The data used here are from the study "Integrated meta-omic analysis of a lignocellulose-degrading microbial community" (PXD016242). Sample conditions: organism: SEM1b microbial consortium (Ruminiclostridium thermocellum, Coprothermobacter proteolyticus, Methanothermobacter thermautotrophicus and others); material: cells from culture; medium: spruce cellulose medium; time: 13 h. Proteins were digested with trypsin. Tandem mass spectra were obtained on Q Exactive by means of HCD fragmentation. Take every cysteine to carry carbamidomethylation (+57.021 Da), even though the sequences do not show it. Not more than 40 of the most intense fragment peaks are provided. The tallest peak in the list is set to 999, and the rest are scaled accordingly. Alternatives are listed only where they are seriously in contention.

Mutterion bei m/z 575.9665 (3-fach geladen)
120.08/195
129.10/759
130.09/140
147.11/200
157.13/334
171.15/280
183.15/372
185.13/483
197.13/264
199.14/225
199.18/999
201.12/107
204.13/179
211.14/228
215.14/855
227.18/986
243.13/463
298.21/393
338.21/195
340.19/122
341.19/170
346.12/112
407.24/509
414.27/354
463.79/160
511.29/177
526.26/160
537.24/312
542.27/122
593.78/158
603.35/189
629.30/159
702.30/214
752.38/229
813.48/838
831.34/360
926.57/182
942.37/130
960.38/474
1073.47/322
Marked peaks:
147.11  y1 +K
204.13  y2 +G
341.19  y3 +H
542.27  y5 +NS
702.30  y6 +C
831.34  y7 +E
960.38  y8 +E
1073.47  y9 +L
537.24  y9²⁺
593.78  y10²⁺ +L
629.30  y11²⁺ +A
243.13  b2 +EL
129.10  y1-H2O
130.09  y1-NH3
942.37  y8-H2O
338.21  b3-H2O
215.14  a2
298.21  internal-LIA
Proposed sequence: ELLIALLEECNSHGK
Estimated probability: 0.99
Runners-up: none found
Elemental formula: C74H124N20O25S
Calculated monoisotopic mass: 1724.8767 Da
Error: +0.5 ppm
Explained intensity: 43%
Bond coverage: 11 of 14
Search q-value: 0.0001
Source protein: Glucose-1-phosphate adenylyltransferase, GlgD subunit (Cthe_3167, A3DK83)
Protein positions: 201-215
Species: Acetivibrio thermocellus
Residues whose order the peaks leave open: E1-L2, N11-S12